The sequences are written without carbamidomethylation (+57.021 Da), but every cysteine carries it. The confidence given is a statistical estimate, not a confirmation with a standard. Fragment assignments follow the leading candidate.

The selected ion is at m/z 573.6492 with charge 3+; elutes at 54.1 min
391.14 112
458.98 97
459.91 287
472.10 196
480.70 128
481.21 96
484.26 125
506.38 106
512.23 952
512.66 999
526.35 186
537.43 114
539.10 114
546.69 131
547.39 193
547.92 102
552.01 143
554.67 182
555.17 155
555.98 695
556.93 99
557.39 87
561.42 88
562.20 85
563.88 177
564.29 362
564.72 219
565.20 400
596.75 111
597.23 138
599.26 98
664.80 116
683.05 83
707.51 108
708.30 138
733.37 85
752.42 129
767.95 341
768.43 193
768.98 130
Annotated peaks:
| m/z | ion |
|---|---|
| 391.14 | y3 +SER |
| 752.42 | y6 +TFI |
| 767.95 | y13^2 |
| 512.66 | y13^3 |
| 484.26 | b9^2 |
| 664.80 | b12^2 +TFI |
| 708.30 | b13^2 +S |
Peptide: ALPESEKVITFISER [good, 90%]
Modified residues: none; Elemental formula: C77H127N19O25; Calculated mass: 1717.9251 Da; Intensity explained: 24%; Cleavages seen: 4 of 14; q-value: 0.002; Precursor neutral mass: 1717.926 Da; Stretches of unproven order: A1-L2, P3-I9, T10-I12, E14-R15

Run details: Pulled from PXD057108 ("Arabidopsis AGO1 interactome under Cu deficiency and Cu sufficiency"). This sample is of Arabidopsis thaliana origin. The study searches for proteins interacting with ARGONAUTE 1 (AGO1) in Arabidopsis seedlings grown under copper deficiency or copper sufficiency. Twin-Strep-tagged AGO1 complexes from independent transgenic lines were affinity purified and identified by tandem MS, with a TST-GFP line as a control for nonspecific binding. Experimental condition: strain: Col-0; material: seedlings; time: 12 days growth; extract: Strep-Tactin affinity purification of TST-AGO1 complexes. The peptides come from proteins digested with trypsin. The instrument was Orbitrap Fusion, and the fragmentation method was CID. The fragment scans are low resolution (about ±0.5 m/z).